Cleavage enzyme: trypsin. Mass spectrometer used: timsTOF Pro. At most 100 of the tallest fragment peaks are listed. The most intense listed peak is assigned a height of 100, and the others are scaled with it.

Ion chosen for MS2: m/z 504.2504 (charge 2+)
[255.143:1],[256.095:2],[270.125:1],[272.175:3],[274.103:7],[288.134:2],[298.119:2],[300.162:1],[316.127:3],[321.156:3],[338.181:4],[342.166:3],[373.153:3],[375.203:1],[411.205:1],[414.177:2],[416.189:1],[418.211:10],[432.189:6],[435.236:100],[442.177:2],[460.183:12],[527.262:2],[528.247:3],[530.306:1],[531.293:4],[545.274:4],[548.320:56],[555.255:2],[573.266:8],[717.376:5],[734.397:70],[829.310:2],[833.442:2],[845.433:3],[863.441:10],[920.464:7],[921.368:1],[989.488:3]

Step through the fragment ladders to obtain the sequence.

With a charge of 2+, the precursor at m/z 504.2504 amounts to 1006.486 Da as a neutral molecule.

The y series goes from the C-terminus, and its starting value is water plus a proton (19.018):
y2 338.181: +319.163 = possibly R + Y
y3 435.236: +97.055 = P
y4 548.320: +113.084 = L/I
y5 734.397: +186.077 = W
y6 863.441: +129.044 = E
y7 920.464: +57.023 = G
From the last y ion to the intact peptide (MH+): 87.03 = S

In the b series, reading runs from the N-terminus and begins at a proton (1.007):
b ion 274.103: +273.096 = possibly C(+57.02) + L/I, or S + W
b ion 460.183: +186.080 = W
b ion 573.266: +113.083 = L/I
Final b -> MH+ less water: 416.22 = a gap, not read here

These steps get as far as SGEWLP(319.163 Da), leaving the gaps open. Read L as L or I.

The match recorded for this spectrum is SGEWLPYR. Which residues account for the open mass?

319.163 Da is YR, whose residues add up to 319.164.
The whole peptide comes to 1006.487 Da, against 1006.486 measured.

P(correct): 0.99
Annotation:
mz,ion
256.095,b3-H2O
274.103,b3
288.134,int(EW-CO)
298.119,int(EW-H2O)
316.127,int(EW)
321.156,y2-NH3
338.181,y2
373.153,int(GEW)
418.211,y3-NH3
432.189,a4
435.236,y3
442.177,b4-H2O
460.183,b4
530.306,y4-H2O
531.293,y4-NH3
545.274,a5
548.320,y4
555.255,b5-H2O
573.266,b5
717.376,y5-NH3
734.397,y5
845.433,y6-H2O
863.441,y6
920.464,y7